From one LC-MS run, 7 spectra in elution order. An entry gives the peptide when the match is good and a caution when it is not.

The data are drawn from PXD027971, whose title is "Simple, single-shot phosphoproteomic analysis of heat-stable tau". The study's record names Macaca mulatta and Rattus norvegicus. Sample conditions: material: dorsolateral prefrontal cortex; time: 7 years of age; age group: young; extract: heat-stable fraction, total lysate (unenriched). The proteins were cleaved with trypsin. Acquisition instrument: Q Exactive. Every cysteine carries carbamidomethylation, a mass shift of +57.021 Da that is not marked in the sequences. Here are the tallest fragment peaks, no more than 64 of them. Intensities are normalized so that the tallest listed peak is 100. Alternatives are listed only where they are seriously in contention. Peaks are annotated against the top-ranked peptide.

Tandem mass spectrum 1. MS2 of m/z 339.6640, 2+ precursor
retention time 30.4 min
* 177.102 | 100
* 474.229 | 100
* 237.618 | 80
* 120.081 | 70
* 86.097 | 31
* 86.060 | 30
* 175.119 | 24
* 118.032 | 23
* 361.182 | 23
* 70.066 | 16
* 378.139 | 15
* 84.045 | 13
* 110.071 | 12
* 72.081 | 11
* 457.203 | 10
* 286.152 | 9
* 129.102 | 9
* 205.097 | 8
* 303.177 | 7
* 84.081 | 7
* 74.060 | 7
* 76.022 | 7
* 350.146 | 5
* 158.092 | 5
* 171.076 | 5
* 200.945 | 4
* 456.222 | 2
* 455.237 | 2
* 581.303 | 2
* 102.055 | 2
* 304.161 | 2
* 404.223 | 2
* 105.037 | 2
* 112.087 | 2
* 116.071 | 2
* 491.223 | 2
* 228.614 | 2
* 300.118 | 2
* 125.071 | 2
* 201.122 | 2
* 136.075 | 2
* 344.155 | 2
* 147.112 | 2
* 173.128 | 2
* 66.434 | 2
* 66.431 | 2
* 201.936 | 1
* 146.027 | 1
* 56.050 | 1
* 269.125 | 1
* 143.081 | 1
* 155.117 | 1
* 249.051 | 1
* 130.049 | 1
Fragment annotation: nothing assigned
Best hit: no peptide assigned

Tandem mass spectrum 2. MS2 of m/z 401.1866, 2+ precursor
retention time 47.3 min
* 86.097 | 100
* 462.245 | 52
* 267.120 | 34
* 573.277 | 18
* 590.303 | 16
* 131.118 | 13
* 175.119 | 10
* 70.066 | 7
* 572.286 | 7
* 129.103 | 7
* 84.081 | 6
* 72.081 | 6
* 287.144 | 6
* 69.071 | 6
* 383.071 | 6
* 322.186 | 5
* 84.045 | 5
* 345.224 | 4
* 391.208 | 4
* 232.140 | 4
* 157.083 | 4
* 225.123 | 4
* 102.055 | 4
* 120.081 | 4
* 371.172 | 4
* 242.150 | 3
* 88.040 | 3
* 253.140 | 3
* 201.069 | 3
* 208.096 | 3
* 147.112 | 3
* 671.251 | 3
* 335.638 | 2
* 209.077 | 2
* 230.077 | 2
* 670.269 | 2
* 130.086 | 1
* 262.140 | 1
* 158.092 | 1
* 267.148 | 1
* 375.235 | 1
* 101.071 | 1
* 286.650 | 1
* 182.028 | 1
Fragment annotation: nothing assigned
Best hit: no reliable match

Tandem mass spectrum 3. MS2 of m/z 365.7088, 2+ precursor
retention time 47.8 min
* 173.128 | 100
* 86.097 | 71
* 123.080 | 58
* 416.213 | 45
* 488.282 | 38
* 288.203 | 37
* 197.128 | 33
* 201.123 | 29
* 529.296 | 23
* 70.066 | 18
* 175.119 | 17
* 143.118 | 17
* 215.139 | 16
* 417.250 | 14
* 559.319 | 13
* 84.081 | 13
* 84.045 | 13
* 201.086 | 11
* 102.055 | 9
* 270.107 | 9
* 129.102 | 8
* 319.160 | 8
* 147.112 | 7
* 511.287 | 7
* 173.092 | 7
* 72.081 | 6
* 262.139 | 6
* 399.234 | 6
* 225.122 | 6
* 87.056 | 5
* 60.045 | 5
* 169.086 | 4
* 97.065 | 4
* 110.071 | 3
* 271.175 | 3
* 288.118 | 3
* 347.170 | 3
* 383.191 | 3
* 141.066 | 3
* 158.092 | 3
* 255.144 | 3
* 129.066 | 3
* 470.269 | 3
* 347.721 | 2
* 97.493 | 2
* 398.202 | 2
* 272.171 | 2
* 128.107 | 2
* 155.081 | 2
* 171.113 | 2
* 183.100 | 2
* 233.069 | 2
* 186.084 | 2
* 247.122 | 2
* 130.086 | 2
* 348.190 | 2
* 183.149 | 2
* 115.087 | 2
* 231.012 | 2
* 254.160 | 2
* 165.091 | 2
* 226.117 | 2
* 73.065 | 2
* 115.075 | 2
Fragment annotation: nothing assigned
Best hit: no peptide assigned

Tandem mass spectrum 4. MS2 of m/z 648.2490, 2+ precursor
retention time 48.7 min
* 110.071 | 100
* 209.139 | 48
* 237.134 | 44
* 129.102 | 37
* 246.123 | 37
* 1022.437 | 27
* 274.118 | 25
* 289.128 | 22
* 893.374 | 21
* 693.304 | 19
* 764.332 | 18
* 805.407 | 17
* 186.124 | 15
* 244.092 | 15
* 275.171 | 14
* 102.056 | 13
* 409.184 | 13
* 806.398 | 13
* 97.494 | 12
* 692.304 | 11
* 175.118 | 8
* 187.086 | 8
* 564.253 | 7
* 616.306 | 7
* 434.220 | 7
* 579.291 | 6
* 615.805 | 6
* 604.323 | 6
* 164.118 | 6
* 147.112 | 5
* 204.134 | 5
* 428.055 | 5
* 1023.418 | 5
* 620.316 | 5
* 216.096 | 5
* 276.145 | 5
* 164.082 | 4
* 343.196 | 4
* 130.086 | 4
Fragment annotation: nothing assigned
Best hit: none found

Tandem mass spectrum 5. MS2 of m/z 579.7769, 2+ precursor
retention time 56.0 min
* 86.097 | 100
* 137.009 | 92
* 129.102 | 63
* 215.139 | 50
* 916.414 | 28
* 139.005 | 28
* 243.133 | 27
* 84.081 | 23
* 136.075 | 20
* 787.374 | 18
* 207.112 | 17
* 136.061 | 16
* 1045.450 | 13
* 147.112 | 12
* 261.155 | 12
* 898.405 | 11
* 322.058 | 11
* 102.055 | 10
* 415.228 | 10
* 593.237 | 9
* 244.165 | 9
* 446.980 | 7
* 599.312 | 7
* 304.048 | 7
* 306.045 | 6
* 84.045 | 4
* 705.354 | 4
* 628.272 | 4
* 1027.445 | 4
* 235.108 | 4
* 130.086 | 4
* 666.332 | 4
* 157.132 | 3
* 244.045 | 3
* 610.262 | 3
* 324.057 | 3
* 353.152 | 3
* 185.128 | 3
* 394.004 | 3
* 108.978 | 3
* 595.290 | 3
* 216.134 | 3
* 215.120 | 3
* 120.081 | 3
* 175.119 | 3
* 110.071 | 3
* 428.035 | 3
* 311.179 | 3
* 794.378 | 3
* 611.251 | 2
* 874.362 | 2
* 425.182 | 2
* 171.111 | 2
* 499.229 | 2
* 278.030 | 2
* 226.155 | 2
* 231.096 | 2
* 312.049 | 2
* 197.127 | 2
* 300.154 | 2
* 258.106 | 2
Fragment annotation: nothing assigned
Best hit: no peptide assigned

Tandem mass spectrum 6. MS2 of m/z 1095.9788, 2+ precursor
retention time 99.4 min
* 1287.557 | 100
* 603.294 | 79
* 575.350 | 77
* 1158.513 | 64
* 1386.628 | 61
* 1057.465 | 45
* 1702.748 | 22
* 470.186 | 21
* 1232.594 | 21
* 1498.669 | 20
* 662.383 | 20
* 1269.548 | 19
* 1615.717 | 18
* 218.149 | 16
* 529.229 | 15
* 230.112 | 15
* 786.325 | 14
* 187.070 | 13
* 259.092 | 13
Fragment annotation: nothing assigned
Best hit: no reliable match

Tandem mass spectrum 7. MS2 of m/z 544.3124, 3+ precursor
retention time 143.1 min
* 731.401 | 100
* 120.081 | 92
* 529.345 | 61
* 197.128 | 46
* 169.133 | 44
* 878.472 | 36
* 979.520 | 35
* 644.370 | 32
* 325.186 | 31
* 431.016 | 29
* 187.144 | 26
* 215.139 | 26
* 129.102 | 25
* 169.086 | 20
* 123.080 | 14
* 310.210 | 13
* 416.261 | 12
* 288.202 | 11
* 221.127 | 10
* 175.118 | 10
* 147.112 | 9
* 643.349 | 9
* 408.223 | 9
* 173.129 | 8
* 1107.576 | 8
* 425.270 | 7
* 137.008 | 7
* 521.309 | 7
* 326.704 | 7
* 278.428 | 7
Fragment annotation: nothing assigned
Best hit: no reliable match